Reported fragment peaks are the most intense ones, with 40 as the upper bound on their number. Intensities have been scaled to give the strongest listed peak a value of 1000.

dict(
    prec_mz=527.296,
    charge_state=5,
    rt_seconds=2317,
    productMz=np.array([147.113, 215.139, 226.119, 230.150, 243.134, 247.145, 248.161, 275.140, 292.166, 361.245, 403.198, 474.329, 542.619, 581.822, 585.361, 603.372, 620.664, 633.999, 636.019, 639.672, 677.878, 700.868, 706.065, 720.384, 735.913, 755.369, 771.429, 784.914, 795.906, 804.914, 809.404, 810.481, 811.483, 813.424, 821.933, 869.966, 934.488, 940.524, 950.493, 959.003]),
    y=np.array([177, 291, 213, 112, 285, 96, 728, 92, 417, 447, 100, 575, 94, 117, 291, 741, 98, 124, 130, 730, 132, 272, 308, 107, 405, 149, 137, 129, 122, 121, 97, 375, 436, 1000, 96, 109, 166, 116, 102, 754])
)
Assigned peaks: 147.113: y1; 215.139: int IT; 226.119: int PQ; 230.150: y2-H2O; 243.134: int IE; 248.161: y2; 275.140: b2-NH3; 292.166: b2; 361.245: y3; 474.329: y4; 581.822: b10++; 585.361: y5-H2O; 603.372: y5; 620.664: b16+++; 636.019: y17+++; 639.672: b17+++; 706.065: y19+++; 720.384: b19+++; 735.913: y13++; 771.429: y14++; 950.493: b17-NH3++; 959.003: b17++
Likeliest peptide: YKPQPLINHAPRLDSEGIELITK
Confidence: confident
Modified residues: none
Chemical formula: C119H194N32O35
Intensity explained: 66%
Order not shown by the fragments: Y1-K2, P3-Q4, P5-L6, I7-H9, P11-E16

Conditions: The study covers Homo sapiens and Mus musculus. Proteins were cut into peptides with trypsin. The measurements used Orbitrap Fusion Lumos as the mass spectrometer and HCD for fragmentation.